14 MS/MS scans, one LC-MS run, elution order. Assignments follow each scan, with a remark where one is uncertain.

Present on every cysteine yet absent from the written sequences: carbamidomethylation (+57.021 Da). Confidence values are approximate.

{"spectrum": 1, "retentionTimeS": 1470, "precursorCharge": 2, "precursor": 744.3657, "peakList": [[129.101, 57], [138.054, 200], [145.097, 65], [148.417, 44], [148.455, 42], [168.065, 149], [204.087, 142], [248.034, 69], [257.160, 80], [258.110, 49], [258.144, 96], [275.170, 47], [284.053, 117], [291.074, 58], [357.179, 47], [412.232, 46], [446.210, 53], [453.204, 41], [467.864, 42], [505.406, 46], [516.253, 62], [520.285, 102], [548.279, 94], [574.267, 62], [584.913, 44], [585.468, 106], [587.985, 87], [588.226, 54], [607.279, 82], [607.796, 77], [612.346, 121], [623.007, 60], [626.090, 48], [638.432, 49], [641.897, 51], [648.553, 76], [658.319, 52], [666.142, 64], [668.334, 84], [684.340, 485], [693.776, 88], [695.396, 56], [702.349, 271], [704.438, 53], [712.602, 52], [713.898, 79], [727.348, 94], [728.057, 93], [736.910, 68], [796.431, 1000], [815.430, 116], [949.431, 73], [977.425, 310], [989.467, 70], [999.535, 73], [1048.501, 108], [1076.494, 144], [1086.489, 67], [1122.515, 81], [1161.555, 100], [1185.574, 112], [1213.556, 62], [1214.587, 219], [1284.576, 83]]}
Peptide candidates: {"TATPQQAQEVHQK, carrying a sodium ion in place of a proton (+21.982 Da) at an undetermined site": 0.90}
From protein: Triosephosphate isomerase (g.35302, A0A1B6FCS1) | Precursor neutral mass: 1486.717 Da
Fragment matches:
977.425: b9
1214.587: y10
1076.494: b10
1048.501: a10
258.144: y2-NH3
607.279: b11++
257.160: y2-H2O
607.796: y10++
949.431: a9
989.467: y8
145.097: a2
1213.556: b11
129.101: y1-H2O
658.319: y11++
275.170: y2
412.232: y3

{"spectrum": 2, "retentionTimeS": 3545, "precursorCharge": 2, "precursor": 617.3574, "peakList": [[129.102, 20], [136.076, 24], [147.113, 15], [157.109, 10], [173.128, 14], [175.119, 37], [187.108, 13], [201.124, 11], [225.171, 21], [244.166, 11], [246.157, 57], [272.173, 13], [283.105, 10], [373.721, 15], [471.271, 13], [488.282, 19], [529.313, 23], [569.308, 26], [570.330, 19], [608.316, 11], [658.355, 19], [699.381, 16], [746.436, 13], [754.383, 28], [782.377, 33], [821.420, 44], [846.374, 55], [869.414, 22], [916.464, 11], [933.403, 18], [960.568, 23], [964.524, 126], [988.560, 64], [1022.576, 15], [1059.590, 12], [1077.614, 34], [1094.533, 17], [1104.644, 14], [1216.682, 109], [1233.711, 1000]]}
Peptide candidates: {"RIPVHE(+14.02)LEAR": 0.50}
Precursor neutral mass: 1232.700 Da
Fragment matches:
1233.711: parent
964.524: y8
988.560: b8
246.157: y2
175.119: y1
1077.614: y9
960.568: a8
488.282: y4
373.721: b6++
746.436: b6
1059.590: b9
157.109: y1-H2O

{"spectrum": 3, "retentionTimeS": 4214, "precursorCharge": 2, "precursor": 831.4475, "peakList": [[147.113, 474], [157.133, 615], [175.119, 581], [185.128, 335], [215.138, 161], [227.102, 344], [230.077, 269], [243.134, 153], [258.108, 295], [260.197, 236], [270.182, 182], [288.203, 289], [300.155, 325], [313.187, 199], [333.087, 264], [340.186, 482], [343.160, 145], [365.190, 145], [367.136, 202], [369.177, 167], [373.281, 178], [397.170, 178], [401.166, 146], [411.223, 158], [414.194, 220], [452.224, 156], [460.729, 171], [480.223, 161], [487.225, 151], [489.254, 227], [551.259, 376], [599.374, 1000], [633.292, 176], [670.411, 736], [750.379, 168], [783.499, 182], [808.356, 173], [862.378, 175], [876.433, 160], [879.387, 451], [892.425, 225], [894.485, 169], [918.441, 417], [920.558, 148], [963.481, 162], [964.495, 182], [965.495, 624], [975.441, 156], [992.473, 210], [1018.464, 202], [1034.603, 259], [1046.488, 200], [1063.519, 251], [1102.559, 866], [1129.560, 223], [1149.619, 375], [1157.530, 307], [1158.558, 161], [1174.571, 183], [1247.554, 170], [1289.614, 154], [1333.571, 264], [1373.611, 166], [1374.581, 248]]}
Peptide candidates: {"AVSNINEIIAPELIK and a potassium ion in place of a proton (+37.956 Da), position not fixed by the fragments": 0.40}
Precursor neutral mass: 1660.880 Da
Fragment matches:
599.374: y5
670.411: y6
340.186: internal-PEL
147.113: y1
879.387: b8
1063.519: b10
260.197: y2
992.473: b9
1046.488: b10-NH3
783.499: y7
373.281: y3
862.378: b8-NH3
411.223: internal-IAPE
975.441: b9-NH3
1289.614: b12

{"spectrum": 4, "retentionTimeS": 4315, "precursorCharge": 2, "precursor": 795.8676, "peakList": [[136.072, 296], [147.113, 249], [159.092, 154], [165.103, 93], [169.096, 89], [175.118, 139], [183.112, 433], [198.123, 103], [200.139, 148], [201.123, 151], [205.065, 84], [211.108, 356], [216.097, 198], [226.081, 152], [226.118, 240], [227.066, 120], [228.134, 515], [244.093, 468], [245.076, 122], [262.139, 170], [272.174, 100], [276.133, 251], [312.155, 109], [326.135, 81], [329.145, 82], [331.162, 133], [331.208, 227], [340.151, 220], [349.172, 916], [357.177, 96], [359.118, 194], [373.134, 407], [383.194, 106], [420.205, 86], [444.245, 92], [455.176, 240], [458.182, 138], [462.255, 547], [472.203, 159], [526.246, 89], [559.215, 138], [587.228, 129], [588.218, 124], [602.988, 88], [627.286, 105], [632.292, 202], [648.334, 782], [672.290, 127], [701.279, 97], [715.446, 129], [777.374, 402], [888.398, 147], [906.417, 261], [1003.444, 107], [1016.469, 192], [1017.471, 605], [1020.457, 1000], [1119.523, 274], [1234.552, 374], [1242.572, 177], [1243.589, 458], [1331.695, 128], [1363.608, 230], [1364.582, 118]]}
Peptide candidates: not identified
Precursor neutral mass: 1589.721 Da

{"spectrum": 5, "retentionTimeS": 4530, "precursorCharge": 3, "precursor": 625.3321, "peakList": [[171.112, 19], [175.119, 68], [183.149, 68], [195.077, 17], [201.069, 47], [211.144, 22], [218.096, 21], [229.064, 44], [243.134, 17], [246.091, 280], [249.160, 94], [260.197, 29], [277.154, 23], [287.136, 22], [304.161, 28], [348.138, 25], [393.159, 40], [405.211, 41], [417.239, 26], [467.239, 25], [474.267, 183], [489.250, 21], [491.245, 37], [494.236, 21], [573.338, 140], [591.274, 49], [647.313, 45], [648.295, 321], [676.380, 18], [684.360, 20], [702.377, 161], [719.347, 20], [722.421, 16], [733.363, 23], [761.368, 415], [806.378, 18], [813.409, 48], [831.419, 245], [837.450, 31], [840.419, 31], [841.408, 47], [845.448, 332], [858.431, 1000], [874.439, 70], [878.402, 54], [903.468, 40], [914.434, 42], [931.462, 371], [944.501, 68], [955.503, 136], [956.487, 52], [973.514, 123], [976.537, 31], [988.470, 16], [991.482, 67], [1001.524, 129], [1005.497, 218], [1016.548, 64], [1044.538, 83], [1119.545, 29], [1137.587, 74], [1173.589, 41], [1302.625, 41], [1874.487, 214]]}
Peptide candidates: no reliable match
Precursor neutral mass: 1872.974 Da

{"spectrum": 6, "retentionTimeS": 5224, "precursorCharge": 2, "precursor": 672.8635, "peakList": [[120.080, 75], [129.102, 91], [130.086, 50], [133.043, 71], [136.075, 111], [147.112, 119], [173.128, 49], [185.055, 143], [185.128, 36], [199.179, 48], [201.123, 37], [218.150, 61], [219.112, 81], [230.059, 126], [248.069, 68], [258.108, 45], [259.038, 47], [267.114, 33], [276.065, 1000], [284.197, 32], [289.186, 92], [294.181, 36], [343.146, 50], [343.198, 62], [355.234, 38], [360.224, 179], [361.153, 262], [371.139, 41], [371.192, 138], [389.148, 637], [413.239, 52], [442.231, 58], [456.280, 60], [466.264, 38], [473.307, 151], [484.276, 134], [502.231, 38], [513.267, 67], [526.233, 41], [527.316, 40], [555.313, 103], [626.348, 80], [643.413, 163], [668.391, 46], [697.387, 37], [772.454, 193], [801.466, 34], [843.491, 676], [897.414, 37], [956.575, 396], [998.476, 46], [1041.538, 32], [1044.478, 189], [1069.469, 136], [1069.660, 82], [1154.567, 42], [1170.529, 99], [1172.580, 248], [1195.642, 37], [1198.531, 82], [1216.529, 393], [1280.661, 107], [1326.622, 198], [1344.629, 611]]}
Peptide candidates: unidentified
Precursor neutral mass: 1343.712 Da

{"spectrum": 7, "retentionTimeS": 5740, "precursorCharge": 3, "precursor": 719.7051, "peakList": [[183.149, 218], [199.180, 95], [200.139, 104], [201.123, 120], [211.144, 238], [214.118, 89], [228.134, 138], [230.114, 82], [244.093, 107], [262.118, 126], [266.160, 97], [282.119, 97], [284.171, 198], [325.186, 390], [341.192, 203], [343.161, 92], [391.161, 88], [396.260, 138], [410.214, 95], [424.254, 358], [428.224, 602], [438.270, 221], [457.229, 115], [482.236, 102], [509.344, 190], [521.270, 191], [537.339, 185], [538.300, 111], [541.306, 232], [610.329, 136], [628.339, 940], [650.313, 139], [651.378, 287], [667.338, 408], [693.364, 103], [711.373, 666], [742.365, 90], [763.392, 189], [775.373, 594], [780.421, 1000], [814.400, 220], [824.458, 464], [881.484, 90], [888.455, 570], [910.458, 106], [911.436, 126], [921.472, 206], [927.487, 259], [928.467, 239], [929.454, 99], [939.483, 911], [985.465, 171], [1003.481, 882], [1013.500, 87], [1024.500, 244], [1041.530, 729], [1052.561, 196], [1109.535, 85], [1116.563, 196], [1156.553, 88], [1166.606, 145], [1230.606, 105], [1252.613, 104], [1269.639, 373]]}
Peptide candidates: {"IPMNVNE(+14.02)SK(+14.02)IDLM(+15.99)SISGHK": 0.80}
Precursor neutral mass: 2156.093 Da
Fragment matches:
628.339: y6
939.483: y9-CH4SO
1003.481: y9
1041.530: b9
711.373: y7-CH4SO
428.224: y4
775.373: y7
888.455: y8
824.458: y8-CH4SO
1269.639: b11
1024.500: b9-NH3
928.467: b17-H2O++
211.144: b2
541.306: y5
183.149: a2
341.192: y3
284.171: y2
1116.563: y10
1052.561: y10-CH4SO
521.270: b9++
985.465: y9-H2O
610.329: y6-H2O
201.123: internal-SI
1252.613: b11-NH3
266.160: y2-H2O
282.119: internal-SGH
410.214: y4-H2O
214.118: internal-NV
1013.500: y18-H2O++

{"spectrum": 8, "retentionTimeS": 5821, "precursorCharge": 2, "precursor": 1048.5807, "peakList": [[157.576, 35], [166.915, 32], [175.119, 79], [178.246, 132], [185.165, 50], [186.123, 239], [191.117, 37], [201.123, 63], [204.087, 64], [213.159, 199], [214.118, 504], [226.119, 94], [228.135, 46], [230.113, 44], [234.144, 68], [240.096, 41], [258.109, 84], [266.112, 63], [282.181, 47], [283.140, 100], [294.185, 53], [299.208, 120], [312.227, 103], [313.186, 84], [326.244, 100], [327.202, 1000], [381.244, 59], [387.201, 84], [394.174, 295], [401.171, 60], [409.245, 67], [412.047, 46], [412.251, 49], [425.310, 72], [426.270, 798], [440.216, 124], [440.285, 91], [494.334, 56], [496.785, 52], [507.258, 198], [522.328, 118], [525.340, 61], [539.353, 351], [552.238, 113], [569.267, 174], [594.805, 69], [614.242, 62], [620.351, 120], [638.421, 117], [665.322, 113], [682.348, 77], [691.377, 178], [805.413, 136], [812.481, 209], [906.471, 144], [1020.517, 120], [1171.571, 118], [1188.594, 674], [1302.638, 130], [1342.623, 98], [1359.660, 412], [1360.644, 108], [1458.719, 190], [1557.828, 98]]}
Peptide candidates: no confident match
Precursor neutral mass: 2095.147 Da

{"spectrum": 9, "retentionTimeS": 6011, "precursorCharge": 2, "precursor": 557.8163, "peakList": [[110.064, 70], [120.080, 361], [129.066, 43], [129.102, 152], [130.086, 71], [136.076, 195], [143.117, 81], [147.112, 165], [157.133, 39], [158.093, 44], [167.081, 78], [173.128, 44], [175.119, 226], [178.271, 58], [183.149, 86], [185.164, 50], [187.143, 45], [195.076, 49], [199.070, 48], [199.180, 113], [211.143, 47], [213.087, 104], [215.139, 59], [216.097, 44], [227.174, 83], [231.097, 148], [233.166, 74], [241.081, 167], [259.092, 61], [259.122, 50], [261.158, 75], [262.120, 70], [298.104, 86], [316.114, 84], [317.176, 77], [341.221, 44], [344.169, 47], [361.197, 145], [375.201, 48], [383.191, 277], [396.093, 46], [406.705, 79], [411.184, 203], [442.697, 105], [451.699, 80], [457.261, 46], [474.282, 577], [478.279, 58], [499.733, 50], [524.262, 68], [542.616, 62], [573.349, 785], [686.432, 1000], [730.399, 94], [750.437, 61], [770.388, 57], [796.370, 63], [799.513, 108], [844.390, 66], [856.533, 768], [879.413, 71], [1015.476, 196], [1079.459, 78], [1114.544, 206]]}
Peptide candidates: {"EEGLLVLWR": 0.99}
PTMs: none | Error: -0.2 ppm | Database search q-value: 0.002 | From protein: Mitochondrial 2-oxoglutarate/malate carrier protein (g.40966, A0A1B6FLT0) | Precursor neutral mass: 1113.618 Da
Fragment matches:
686.432: y5
573.349: y4
856.533: y7
474.282: y3
175.119: y1
411.184: b4-H2O
241.081: b2-H2O
231.097: a2
361.197: y2
199.180: internal-LL-CO
799.513: y6
298.104: b3-H2O
316.114: b3
227.174: internal-LL
259.092: b2
344.169: y2-NH3
158.093: y1-NH3

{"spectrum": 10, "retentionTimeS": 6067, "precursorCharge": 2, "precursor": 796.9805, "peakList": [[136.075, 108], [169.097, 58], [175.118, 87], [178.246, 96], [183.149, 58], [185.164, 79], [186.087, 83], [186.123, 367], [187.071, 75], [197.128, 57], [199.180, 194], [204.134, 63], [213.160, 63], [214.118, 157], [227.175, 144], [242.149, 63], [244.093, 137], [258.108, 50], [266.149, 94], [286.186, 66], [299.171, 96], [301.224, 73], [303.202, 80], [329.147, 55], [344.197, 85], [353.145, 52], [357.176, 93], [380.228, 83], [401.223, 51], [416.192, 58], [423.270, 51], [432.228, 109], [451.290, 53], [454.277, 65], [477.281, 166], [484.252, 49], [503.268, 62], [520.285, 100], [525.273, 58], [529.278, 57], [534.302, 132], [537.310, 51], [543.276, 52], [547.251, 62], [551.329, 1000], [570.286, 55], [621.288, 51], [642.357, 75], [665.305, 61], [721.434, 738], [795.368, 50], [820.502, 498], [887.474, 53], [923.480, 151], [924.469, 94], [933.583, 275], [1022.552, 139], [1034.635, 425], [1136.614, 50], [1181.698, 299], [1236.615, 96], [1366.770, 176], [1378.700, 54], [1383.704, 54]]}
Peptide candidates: {"LLGQFTLVGIPPAPR(+14.02)": 0.65}
Precursor neutral mass: 1591.946 Da
Fragment matches:
551.329: y5
721.434: y7
820.502: y8
1034.635: y10
1181.698: y11
933.583: y9
199.180: a2
1366.770: y13
227.175: b2
534.302: y5-NH3
299.171: internal-LGQ
266.149: internal-PPA
186.087: internal-GQ
185.164: internal-LV-CO
642.357: b6-H2O
286.186: y2
454.277: y4
213.160: internal-LV
169.097: internal-PA

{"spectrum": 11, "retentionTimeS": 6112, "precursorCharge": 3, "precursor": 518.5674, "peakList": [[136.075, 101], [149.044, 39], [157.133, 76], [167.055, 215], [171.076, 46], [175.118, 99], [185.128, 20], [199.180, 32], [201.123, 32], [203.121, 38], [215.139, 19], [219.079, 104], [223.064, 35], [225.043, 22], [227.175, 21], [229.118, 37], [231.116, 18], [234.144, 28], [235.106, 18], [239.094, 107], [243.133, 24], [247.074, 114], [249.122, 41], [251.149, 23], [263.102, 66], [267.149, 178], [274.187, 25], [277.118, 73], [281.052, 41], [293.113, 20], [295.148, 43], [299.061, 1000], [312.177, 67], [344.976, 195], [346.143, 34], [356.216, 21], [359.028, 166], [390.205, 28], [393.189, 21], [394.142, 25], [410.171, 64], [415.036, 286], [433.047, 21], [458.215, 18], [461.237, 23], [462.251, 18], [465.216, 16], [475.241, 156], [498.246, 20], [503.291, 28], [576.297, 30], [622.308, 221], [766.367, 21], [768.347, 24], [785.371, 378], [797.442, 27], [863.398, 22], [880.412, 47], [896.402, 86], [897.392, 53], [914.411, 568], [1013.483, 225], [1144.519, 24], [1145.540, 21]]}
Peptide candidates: {"FFDMVEYFFH(+15.99)R": 0.35}
Precursor neutral mass: 1552.680 Da
Fragment matches:
914.411: y6
785.371: y5
1013.483: y7
622.308: y4
267.149: a2
475.241: y3
136.075: immonium Y
175.118: y1
896.402: y6-H2O
410.171: b3
897.392: y6-NH3
346.143: internal-DMV
394.142: internal-FDM
1144.519: y8
768.347: y5-NH3
393.189: y5++
458.215: y3-NH3

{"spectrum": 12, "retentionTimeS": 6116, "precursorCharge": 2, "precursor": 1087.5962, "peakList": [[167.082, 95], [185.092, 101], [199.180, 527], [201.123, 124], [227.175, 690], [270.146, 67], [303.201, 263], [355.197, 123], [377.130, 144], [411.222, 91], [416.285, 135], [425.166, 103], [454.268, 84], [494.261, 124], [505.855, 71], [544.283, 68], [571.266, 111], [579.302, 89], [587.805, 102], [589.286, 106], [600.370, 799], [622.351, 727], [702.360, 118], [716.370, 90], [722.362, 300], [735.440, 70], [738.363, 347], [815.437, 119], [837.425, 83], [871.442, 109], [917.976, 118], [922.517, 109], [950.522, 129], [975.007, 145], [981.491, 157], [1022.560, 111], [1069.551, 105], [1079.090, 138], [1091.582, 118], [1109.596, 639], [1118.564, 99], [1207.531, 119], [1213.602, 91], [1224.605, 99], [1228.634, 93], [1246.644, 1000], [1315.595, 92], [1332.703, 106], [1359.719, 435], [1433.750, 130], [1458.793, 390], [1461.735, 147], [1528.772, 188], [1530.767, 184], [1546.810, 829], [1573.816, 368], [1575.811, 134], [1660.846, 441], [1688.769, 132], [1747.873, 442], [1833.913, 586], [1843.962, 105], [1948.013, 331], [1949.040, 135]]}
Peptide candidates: no reliable match
Precursor neutral mass: 2173.178 Da

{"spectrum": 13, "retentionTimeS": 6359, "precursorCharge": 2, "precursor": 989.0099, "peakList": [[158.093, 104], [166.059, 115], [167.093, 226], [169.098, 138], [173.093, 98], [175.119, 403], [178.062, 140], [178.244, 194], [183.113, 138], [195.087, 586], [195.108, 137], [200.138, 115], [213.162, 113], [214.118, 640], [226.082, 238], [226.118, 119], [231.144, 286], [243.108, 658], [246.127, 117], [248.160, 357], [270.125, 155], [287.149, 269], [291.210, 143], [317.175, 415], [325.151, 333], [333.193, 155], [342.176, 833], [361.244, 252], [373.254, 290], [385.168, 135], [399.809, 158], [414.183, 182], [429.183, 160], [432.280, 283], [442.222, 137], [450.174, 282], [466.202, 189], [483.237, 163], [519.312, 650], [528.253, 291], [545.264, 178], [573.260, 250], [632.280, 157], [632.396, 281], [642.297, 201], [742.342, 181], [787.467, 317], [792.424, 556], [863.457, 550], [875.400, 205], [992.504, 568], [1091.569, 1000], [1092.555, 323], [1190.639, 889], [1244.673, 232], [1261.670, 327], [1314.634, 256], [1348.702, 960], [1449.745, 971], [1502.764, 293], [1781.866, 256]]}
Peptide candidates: no reliable match
Precursor neutral mass: 1976.005 Da

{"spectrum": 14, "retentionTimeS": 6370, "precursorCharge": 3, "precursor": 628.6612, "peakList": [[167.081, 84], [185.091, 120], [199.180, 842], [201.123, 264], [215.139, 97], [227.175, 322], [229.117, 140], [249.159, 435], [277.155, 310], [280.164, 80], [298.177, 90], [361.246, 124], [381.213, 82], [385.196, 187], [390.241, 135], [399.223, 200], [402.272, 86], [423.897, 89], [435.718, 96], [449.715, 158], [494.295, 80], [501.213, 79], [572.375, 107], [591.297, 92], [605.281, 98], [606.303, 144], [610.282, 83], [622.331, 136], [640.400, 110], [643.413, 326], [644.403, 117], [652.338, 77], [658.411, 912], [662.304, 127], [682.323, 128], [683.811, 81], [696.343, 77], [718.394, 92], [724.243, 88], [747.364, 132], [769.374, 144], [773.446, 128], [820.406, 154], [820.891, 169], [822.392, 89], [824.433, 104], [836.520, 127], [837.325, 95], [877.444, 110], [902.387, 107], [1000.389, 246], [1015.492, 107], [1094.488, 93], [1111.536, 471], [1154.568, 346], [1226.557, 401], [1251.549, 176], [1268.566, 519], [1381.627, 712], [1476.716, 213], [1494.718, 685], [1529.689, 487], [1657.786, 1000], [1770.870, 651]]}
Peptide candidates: {"LLYLLDEVNDPSITLK plus a calcium ion in place of two protons (+37.947 Da), site not determined": 0.90}
From protein: Cytochrome c oxidase subunit 2 (COII, D8WYI2) | Precursor neutral mass: 1882.962 Da
Fragment matches:
1657.786: y14
658.411: y6
199.180: a2
1381.627: y12
1494.718: y13
1770.870: y15
1268.566: y11
1111.536: b9
249.159: internal-LY-CO
1226.557: b10
227.175: b2
277.155: internal-LY
201.123: internal-SI
1476.716: y13-H2O
399.223: internal-PSIT
1251.549: y11-NH3
820.891: y14-NH3++
820.406: y14-H2O++
769.374: b6
229.117: internal-EV
390.241: b3
682.323: y12-H2O++
773.446: y7
361.246: y3
185.091: internal-PS
877.444: y15-NH3++
640.400: y6-H2O
215.139: internal-IT
1094.488: b9-NH3
298.177: internal-PSI
167.081: internal-PS-H2O
280.164: internal-PSI-H2O

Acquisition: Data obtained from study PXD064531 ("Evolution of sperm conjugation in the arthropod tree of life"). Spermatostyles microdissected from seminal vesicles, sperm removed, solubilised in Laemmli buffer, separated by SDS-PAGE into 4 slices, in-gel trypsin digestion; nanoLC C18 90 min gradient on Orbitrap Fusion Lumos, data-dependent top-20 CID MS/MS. Conditions of this sample: organism: Lepyronia quadrangularis; material: spermatostyles (pooled from several males); extract: SDS-PAGE gel slice, in-gel tryptic digest; fraction: gel slice 3. The sample was digested using trypsin. The instrument in this experiment was Orbitrap Fusion Lumos.